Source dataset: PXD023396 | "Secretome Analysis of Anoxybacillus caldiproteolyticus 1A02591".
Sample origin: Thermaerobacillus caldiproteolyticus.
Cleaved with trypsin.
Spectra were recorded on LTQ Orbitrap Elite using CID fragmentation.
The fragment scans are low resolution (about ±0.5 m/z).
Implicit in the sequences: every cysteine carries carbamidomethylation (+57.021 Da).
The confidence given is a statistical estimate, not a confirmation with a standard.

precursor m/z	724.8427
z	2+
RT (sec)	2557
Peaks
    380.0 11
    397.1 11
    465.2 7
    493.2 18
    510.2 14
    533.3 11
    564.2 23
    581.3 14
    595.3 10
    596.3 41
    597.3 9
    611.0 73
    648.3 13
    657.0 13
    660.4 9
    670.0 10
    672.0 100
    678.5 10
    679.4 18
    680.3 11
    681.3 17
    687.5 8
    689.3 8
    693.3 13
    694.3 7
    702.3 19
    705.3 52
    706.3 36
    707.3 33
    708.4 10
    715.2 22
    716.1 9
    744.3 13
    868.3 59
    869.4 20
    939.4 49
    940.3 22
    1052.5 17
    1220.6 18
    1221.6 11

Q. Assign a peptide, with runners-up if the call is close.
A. NNPALAYGDTEQR
Posterior probability: 99%

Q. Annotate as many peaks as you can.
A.
397.1,b4
493.2,b5-NH3
510.2,b5
533.3,y4
564.2,b6-NH3
581.3,b6
611.0,y11++
648.3,y5
705.3,y6
744.3,b7
868.3,y7
869.4,y7 M+1
939.4,y8
940.3,y8 M+1
1052.5,y9
1220.6,y11
1221.6,y11 M+1